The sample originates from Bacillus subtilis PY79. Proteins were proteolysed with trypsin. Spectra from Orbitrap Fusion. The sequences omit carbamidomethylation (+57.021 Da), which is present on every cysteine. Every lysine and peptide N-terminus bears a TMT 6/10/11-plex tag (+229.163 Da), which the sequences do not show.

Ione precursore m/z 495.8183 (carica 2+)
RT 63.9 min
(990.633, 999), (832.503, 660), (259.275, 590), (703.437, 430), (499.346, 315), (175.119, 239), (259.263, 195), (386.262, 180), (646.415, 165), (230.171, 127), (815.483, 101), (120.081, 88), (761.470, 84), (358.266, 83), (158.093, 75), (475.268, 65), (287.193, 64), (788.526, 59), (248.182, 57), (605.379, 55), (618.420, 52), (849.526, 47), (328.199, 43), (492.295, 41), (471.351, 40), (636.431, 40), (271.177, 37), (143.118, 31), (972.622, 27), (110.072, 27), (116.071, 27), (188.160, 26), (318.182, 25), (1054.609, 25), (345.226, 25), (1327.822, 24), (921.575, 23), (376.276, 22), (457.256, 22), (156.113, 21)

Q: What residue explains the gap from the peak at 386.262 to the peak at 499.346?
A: Gap 113.084: leucine or isoleucine (L/I), residue mass 113.084.

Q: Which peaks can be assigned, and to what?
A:
Imm-F 120.081
y1-NH3+ 158.093
y1+ 175.119
tag ion 230.171
y2-NH3+ 271.177
b1+ 287.193
int LFG 318.182
y3-NH3+ 328.199
y3+ 345.226
a2+ 358.266
b2+ 386.262
a3+ 471.351
y4-NH3+ 475.268
y4+ 492.295
b3+ 499.346
y5+ 605.379
a4+ 618.420
b4+ 646.415
b5+ 703.437
precursor+ 990.633

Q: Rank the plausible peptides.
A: GVLFGLR
How sure: 0.99

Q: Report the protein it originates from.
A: D-alanine aminotransferase (dat, O07597), residues 39 to 45.

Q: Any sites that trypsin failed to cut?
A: None.

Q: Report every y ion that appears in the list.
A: y1, y3, y4 and y5.

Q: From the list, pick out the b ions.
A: b1, b2, b3, b4 and b5.